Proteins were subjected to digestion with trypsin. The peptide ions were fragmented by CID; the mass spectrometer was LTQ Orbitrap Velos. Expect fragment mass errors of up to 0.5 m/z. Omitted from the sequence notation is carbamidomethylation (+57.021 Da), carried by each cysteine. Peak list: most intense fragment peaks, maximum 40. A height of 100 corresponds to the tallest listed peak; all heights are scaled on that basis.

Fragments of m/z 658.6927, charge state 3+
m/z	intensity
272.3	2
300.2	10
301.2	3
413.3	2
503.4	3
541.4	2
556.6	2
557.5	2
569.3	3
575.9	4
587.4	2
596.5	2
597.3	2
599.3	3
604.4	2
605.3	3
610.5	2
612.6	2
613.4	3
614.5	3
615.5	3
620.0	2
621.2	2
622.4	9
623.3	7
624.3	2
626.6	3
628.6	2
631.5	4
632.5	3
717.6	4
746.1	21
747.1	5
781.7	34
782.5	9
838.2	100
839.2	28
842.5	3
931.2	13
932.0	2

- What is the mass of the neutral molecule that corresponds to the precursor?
  1973.056 Da, calculated as (m/z − 1.00728) × 3.

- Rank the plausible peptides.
  IWLAGLGIYSKIDQDGPK - confident

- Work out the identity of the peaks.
  b2 300.2
b3 413.3
b5 541.4
y10²⁺ 575.9
y13²⁺ 717.6
y14²⁺ 746.1
y15²⁺ 781.7
y16²⁺ 838.2
y17²⁺ 931.2

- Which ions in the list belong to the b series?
  b2, b3 and b5.

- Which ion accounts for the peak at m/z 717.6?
  Ion: y13²⁺. m/z: 717.6. Corresponds to the last 13 residues (LGIYSKIDQDGPK), charge 2+.

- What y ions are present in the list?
  y10, y13, y14, y15, y16 and y17.